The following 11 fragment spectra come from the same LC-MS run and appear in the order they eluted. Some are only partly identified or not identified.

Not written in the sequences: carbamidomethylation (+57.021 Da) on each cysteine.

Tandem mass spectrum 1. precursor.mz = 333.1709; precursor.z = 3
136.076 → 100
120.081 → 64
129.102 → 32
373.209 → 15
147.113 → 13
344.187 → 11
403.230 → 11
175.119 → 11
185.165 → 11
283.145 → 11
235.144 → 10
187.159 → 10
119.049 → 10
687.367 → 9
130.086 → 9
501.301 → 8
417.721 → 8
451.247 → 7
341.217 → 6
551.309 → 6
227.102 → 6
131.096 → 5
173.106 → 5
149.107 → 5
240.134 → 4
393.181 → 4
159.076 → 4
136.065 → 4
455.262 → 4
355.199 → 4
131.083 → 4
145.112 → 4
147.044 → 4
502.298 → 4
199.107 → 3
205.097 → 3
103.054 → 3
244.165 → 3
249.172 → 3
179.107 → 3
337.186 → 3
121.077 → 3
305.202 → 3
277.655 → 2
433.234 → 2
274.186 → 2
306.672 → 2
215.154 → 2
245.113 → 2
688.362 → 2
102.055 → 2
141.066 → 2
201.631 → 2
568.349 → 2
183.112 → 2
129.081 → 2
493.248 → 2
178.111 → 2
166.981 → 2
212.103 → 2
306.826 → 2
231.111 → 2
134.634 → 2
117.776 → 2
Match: YFGEKPEK
How sure: 98%
From protein: Uncharacterized protein (LOC112291540, A0A7I4ASE8)
Stretches of unproven order: G3-E4, P6-E7
Labelled peaks:
147.11,y1
373.21,y3
501.30,y4
687.37,y6
344.19,y6^2
417.72,y7^2
129.10,y1-18
130.09,y1-17
355.20,y3-18
306.67,y5-18^2
283.15,a2
199.11,int. PE-28
205.10,int. FG
227.10,int. PE
102.06,imm E
120.08,imm F
136.08,imm Y

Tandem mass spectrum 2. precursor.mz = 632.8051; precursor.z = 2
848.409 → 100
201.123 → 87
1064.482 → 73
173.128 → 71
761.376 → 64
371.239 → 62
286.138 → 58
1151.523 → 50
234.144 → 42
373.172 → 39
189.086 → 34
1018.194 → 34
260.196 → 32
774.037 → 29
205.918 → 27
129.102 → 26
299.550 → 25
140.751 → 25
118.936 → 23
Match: LSDTSGDSGANLK
How sure: 90%
From protein: V-type proton ATPase subunit G (LOC112286351, A9RRP0)
Stretches of unproven order: D3-T4, G6-N11, L12-K13
Labelled peaks:
260.20,y2
761.38,y8
848.41,y9
1064.48,y11
1151.52,y12
201.12,b2
129.10,y1-18
173.13,a2
189.09,int. TS

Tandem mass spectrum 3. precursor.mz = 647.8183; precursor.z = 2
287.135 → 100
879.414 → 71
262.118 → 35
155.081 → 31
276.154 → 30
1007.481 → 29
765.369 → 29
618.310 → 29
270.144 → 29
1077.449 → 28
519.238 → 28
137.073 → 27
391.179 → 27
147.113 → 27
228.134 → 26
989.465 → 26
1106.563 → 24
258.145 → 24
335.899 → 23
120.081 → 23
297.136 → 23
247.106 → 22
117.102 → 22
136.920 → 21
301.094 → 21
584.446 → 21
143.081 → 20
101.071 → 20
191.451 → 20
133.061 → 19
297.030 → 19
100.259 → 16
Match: STVQNFVQDEK
How sure: 99%
From protein: VDE lipocalin domain-containing protein (LOC112279974, A0A2K1KUF6)
Stretches of unproven order: S1-T2
Labelled peaks:
147.11,y1
276.15,y2
391.18,y3
519.24,y4
618.31,y5
765.37,y6
879.41,y7
1007.48,y8
1106.56,y9
258.15,y2-18
989.47,y8-18
270.14,b3-18
228.13,int. VQ
262.12,int. NF
101.07,imm Q
120.08,imm F

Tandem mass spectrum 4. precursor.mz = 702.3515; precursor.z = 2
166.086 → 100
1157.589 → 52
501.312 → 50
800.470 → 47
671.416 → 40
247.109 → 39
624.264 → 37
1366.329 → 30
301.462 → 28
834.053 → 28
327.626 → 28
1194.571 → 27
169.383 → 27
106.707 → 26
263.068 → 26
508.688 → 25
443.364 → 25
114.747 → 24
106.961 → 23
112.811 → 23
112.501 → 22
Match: VM[Oxidation]DNQEAVNLVR
How sure: 90%
Stretches of unproven order: V1-M2, D3-Q5, A7-V8, N9-R12
Labelled peaks:
501.31,y4
671.42,y6
800.47,y7
1157.59,y10
247.11,b2

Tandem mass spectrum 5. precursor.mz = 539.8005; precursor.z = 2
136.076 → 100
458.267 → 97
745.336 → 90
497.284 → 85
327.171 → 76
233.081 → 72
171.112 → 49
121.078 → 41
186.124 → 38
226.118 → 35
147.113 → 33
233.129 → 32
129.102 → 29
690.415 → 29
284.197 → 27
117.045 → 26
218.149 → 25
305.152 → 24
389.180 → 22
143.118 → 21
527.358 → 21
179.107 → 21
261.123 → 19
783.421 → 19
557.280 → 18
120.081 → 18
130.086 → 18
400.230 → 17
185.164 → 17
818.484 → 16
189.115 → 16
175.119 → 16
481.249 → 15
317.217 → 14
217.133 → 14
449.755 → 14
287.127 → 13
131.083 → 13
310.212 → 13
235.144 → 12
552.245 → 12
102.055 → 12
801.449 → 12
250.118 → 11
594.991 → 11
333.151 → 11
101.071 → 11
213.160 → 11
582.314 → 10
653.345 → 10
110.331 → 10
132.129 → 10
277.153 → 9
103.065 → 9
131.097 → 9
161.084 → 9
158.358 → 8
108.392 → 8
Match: YPQYPIVAK
How sure: 99%
From protein: NAD-dependent epimerase/dehydratase domain-containing protein (LOC112284752, A9SGB7)
Stretches of unproven order: P5-I6
Labelled peaks:
147.11,y1
218.15,y2
317.22,y3
527.36,y5
690.42,y6
818.48,y7
458.27,y8^2
261.12,b2
389.18,b3
552.25,b4
129.10,y1-18
130.09,y1-17
801.45,y7-17
449.76,y8-17^2
233.13,a2
284.20,int. IVA
310.21,int. PIV
101.07,imm Q
136.08,imm Y

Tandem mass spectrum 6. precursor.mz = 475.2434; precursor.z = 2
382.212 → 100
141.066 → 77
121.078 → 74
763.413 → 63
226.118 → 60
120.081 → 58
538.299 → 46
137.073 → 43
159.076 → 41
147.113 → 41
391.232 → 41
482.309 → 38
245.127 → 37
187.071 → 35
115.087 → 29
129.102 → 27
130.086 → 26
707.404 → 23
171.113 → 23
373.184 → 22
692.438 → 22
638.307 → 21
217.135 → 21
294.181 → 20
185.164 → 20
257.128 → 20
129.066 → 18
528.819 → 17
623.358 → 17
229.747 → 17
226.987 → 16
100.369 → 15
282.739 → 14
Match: ADPQFPFK
How sure: 99%
From protein: Uncharacterized protein (LOC112288816, A0A2K1JT76)
Stretches of unproven order: A1-D2, P3-Q4
Labelled peaks:
147.11,y1
294.18,y2
391.23,y3
538.30,y4
763.41,y6
382.21,y6^2
187.07,b2
129.10,y1-18
130.09,y1-17
159.08,a2
217.14,int. FP-28
226.12,int. PQ
245.13,int. FP
373.18,int. PQF
120.08,imm F

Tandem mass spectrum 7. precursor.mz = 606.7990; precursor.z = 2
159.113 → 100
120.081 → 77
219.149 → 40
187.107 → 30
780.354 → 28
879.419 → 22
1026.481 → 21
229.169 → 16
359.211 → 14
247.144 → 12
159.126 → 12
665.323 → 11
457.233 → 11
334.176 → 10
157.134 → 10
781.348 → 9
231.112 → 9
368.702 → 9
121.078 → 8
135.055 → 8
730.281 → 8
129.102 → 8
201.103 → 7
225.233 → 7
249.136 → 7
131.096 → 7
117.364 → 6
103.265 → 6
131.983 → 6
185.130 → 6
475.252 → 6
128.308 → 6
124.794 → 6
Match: SVFVDNADFAK
How sure: 90%
Stretches of unproven order: S1-V2, N6-K11
Labelled peaks:
665.32,y6
780.35,y7
879.42,y8
1026.48,y9
187.11,b2
334.18,b3
129.10,y1-18
159.11,a2
219.15,int. VF-28
247.14,int. VF
120.08,imm F

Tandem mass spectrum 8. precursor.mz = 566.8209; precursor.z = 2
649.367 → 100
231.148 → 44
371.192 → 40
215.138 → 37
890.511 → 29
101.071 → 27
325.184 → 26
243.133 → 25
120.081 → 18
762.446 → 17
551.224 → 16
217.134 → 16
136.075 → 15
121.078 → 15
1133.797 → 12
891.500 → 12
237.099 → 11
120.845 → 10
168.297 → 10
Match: LEQLPTLYR
How sure: 90%
From protein: Peroxisomal membrane protein MPV17 (LOC112272953, A0A2K1IV30)
Stretches of unproven order: L1-E2, P5-R9
Labelled peaks:
649.37,y5
325.18,y5^2
762.45,y6
890.51,y7
243.13,b2
371.19,b3
215.14,a2
101.07,imm Q
136.08,imm Y

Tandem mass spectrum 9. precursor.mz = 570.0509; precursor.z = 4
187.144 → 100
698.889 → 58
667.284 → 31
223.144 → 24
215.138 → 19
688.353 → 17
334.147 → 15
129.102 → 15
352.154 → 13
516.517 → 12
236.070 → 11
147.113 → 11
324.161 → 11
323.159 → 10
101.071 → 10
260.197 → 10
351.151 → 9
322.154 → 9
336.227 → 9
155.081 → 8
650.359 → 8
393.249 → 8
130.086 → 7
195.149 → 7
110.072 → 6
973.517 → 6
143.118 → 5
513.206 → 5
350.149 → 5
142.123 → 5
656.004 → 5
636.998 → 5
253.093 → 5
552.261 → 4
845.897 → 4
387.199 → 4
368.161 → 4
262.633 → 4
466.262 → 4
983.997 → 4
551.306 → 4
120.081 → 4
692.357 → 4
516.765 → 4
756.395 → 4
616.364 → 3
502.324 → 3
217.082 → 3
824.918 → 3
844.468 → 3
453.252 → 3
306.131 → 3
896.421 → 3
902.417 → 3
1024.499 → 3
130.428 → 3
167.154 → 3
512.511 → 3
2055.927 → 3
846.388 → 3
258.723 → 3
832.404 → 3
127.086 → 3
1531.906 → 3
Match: TLPGPYHDPPTKEEVNELLK
How sure: 99%
From protein: EF-hand domain-containing protein (LOC112289453, A9SEI6)
Stretches of unproven order: T1-L2, P10-T11, E14-V15
Labelled peaks:
147.11,y1
260.20,y2
187.14,y3^2
502.32,y4
616.36,y5
844.47,y7
973.52,y8
551.31,y9^2
650.36,y11^2
698.89,y12^2
756.40,y13^2
824.92,y14^2
637.00,y16^3
656.00,y17^3
688.35,y18^3
516.52,y18^4
215.14,b2
466.26,b5
129.10,y1-18
130.09,y1-17
127.09,int. PG-28
155.08,int. PG
253.09,int. HD
513.21,int. PYHD
667.28,int. PGPYHD
110.07,imm H
516.77,y18^4 M+1

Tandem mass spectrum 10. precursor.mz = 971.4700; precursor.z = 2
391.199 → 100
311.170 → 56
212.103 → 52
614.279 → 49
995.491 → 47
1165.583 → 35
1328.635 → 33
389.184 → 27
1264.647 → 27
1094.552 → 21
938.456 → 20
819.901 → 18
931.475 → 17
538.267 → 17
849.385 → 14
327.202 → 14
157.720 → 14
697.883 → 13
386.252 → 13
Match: TSDPNVYAVGDIATFPM[Oxidation]K
How sure: 90%
Stretches of unproven order: T1-D3, P4-V6, D11-T14, P16-K18
Labelled peaks:
391.20,y3
538.27,y4
938.46,y8
995.49,y9
1094.55,y10
1165.58,y11
1328.64,y12
819.90,y15^2
614.28,b6
327.20,y3-64
1264.65,y12-64
212.10,int. PN
311.17,int. PNV

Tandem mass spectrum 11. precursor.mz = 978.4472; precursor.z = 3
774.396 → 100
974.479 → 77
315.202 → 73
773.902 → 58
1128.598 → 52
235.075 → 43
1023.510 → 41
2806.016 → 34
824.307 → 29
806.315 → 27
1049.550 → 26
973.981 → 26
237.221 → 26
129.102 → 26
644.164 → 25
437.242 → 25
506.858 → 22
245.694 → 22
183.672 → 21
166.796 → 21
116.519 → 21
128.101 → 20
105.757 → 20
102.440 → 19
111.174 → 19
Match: SM[Oxidation]M[Oxidation]DDYLVGDIDPSSFPDKPTFQPAK
How sure: 60%
Labelled peaks:
315.20,y3
1128.60,y10
773.90,y14^2
973.98,y18^2
1023.51,y19^2
235.08,b2
129.10,y1-18
824.31,b7-64

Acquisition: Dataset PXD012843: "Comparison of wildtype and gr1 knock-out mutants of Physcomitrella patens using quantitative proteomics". Organism(s): Physcomitrium patens. The proteins underwent trypsin digestion. Instrument = Q Exactive; fragmentation = HCD.